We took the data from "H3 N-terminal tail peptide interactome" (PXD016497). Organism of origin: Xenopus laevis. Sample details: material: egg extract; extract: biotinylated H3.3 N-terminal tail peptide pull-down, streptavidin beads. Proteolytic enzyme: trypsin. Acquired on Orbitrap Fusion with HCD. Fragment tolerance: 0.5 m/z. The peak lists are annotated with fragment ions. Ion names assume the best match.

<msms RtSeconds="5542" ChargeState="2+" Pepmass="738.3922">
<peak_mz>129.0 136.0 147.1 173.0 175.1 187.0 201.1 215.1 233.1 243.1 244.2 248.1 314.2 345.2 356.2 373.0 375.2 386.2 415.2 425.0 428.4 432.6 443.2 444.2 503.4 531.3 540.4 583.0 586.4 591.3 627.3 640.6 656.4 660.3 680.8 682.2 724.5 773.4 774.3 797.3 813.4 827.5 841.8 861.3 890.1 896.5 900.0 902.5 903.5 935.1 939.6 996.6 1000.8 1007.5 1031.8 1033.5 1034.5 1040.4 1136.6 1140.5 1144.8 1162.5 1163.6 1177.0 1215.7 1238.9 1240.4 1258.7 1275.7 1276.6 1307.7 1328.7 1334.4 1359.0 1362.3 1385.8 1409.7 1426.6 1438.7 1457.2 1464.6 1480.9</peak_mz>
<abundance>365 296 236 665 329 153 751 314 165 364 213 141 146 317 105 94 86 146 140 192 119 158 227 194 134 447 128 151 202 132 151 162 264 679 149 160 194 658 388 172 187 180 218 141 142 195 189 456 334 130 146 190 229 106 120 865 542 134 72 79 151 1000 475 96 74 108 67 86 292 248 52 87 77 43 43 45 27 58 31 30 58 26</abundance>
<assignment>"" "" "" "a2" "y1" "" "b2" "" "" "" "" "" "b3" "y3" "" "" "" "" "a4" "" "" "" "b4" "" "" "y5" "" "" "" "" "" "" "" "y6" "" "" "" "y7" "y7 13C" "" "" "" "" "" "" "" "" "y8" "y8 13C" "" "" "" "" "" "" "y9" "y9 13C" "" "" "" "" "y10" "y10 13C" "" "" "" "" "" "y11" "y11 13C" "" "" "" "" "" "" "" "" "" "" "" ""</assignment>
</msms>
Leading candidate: SLLEMELESVGIR
Chance of being right: 99%
Mods: none | Molecular formula: C63H110N16O22S | Precursor error: -0.2 ppm | Explained intensity: 50% | Bond coverage: 9 of 12 | From protein: Developmentally-regulated GTP-binding protein 2 (drg2.S, Q76FS4) | Location: 157-169 | Protein's organism: Xenopus laevis